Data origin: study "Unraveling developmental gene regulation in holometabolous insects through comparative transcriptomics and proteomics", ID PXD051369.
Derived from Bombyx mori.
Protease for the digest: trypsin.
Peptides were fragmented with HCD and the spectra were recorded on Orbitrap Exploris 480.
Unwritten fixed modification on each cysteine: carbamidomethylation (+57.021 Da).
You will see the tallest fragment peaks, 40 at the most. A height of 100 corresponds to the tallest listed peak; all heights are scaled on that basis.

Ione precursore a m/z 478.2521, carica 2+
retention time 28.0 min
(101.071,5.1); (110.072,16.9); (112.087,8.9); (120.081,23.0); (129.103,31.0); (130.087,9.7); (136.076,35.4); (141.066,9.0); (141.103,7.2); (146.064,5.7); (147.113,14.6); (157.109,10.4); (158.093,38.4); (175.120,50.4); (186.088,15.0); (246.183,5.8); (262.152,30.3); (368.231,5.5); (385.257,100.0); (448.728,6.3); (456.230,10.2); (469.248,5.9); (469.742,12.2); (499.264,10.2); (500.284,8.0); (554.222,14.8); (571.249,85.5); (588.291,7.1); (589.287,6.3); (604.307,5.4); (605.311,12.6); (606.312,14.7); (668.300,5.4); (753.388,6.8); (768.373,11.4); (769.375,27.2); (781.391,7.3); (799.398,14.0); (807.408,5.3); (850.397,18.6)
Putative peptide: RPSDDPLR (near certain, 99%)
Molecular formula: C39H66N14O14
Monoisotopic mass: 954.4883 Da
Share of listed intensity explained: 52%
Protein: Proteasome inhibitor PI31 subunit (101736771, A0A8R1WJR8)
Residues: 166-173
Neutral mass: 954.490 Da
Identified fragments: 385.257: y3, 571.249: b5, 175.120: y1, 158.093: y1-NH3, 554.222: b5-NH3, 799.398: y7, 469.742: precursor-NH3^2+, 157.109: y1-H2O, 112.087: Imm-R-NH3, 500.284: y4, 781.391: b7, 753.388: a7, 469.248: precursor-H2O^2+, 368.231: y3-NH3, 668.300: b6